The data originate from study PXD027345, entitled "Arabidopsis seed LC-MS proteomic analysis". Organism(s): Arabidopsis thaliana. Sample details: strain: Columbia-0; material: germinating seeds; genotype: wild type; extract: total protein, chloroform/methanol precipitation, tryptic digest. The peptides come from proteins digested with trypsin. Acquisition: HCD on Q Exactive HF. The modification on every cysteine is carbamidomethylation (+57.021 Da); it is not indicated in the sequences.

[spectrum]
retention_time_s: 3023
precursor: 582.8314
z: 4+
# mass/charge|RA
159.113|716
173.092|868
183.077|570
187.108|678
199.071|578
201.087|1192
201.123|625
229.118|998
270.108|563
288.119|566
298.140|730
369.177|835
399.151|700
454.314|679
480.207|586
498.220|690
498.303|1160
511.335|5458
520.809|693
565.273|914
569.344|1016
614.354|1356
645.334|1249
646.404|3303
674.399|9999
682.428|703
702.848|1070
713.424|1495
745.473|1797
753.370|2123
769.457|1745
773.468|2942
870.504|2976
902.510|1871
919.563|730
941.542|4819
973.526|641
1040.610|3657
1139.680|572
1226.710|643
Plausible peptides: {"RLAIGYVEAESVVATSLAHLTK": "near certain, 99%"}
Formula: C104H174N28O32; Theoretical neutral mass: 2327.2849 Da; Precursor mass error: +5.0 ppm; Bond coverage: 14 of 21; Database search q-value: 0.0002; Order not shown by the fragments: R1-I4, A9-E10, H19-K22
Fragment ions:
SV-CO internal 159.113
AT internal 173.092
EA-H2O internal 183.077
SV internal 187.108
EA internal 201.087
SL internal 201.123
VE internal 229.118
AES-H2O internal 270.108
AES internal 288.119
b4 454.314
y4 498.303
b5 511.335
y10++ 520.809
y5 569.344
a6 646.404
b6 674.399
y6 682.428
a7 745.473
y7 769.457
b7 773.468
y8 870.504
b8 902.510
y9 941.542
y10 1040.610
y11 1139.680
y12 1226.710